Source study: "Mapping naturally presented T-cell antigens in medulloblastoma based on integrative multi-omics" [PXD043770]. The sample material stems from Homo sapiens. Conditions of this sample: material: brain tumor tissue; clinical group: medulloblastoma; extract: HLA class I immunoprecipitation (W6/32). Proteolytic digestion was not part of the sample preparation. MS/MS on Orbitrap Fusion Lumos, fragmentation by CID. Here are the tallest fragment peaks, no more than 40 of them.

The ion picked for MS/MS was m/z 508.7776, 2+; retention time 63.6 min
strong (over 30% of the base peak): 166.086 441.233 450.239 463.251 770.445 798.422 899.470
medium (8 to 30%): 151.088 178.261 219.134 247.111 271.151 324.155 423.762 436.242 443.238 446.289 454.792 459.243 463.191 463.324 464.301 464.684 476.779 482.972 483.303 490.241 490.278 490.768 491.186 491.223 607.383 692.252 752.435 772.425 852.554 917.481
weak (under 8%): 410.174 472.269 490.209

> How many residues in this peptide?
It contains 8 residues.

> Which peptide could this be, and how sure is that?
VM[+15.9949]YKFLTV
Confidence: very strong
Alternatives: none found

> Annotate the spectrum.
y2 219.134
y5 607.383
y6 770.445
y7 917.481
y7^2+ 459.243
b2 247.111
b3 410.174
b6 798.422
b7 899.470
b7^2+ 450.239
y6-H2O 752.435
b7-H2O^2+ 441.233
p-CH4SO^2+ 476.779

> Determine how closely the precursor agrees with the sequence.
The calculated m/z comes out at 508.7779, for an error of -0.6 ppm.

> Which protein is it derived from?
Caveolin-2 (CAV2, P51636), residues 83 to 90.

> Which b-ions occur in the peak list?
b2, b3, b6 and b7.

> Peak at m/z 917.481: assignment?
m/z 917.481, ion y7, the last 7 residues (MYKFLTV), charge 1+.